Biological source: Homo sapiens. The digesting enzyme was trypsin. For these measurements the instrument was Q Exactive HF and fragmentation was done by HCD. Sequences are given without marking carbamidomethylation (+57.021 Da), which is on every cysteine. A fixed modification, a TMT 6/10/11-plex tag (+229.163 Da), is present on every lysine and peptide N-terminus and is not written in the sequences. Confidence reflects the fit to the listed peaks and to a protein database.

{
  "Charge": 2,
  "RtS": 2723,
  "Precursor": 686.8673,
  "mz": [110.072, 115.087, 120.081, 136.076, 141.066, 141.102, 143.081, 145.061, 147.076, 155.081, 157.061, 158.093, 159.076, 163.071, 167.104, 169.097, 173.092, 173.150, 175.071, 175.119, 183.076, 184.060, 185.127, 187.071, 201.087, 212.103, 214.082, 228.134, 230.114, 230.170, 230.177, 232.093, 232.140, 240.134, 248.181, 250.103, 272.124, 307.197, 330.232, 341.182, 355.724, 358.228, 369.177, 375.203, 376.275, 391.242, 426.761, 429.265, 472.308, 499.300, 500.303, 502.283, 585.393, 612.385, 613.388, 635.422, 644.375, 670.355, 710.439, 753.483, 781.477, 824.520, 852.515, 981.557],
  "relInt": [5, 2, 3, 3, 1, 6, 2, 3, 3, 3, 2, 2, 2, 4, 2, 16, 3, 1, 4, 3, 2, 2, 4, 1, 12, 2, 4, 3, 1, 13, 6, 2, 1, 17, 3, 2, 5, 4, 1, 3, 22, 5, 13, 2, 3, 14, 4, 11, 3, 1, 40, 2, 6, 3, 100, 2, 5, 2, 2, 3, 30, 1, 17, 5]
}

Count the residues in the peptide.
13 residues in total.

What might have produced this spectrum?
QAALPAAEAASSG, probability 0.99

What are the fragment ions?
115.087: int. AA-CO
141.066: int. AS-H2O
141.102: int. PA-CO
143.081: int. AA
145.061: y2-H2O
147.076: int. SS-CO
157.061: int. SS-H2O
159.076: int. AS
163.071: y2
169.097: int. PA
173.092: int. AE-CO
175.071: int. SS
183.076: int. AE-H2O
185.127: int. AL
201.087: int. AE
212.103: int. AAS-H2O
230.114: int. AAS
230.170: tag ion
232.093: y3-H2O
240.134: int. PAA
250.103: y3
272.124: int. AAE
330.232: a1
358.228: b1
369.177: int. PAAE
429.265: b2
472.308: a3
500.303: b3
585.393: a4
613.388: b4
710.439: b5
753.483: a6
781.477: b6
824.520: a7
852.515: b7
981.557: b8

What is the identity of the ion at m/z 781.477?
The ion b6 gives the peak at m/z 781.477; it corresponds to the first 6 residues (QAALPA), charge 1+.